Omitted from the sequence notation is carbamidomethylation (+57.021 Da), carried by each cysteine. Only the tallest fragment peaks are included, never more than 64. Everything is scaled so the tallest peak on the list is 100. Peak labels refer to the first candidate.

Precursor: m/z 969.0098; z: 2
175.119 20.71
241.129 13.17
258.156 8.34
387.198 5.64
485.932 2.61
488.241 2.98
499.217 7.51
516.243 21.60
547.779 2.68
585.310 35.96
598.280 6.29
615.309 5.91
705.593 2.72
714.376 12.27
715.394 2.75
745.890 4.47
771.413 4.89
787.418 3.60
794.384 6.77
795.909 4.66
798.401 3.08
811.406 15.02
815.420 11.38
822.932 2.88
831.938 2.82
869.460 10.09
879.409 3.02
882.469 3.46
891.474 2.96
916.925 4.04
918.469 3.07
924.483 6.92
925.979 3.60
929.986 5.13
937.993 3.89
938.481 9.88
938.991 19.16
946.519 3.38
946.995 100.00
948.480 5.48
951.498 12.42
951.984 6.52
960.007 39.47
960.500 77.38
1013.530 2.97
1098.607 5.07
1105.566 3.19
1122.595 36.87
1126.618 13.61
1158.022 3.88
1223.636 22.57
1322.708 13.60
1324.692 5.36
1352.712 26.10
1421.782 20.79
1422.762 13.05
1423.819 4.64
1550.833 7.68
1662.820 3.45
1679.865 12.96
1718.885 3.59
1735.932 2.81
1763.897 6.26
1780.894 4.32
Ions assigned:
175.119 y1
241.129 b2-NH3
258.156 b2
387.198 b3
499.217 b4-NH3
516.243 b4
585.310 y5
598.280 b5-NH3
615.309 b5
714.376 b6
794.384 y7-NH3
795.909 b14²⁺
798.401 b7-NH3
811.406 y7
815.420 b7
924.483 y8
960.007 p-H2O²⁺
960.500 p-NH3²⁺
1013.530 b9
1105.566 y10-NH3
1122.595 y10
1126.618 b10
1223.636 y11
1322.708 y12
1352.712 b12
1421.782 y13
1550.833 y14
1662.820 y15-NH3
1679.865 y15
Peptide: TREEVVTPTLPEHTATR (99%)
Calculated monoisotopic mass: 1936.0014 Da; Precursor error: +1.9 ppm; Matched intensity: 63%; Bonds covered: 11 of 16; From protein: Isoform 3 of NTF2-related export protein 2 (NXT2, Q9NPJ8-3); Position in protein: 37-53; Taxon: Homo sapiens; Precursor neutral mass: 1936.005 Da; Order taken from the database: T1-R2, P8-T9, P11-E12, H13-T14, A15-T16

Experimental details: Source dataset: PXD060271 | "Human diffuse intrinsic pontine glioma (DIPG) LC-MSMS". Organism(s): Homo sapiens. The sample: material: cells; extract: anti-Flag immunoprecipitation. Proteins were proteolysed with trypsin. Mass spectrometer Q Exactive HF, fragmentation HCD.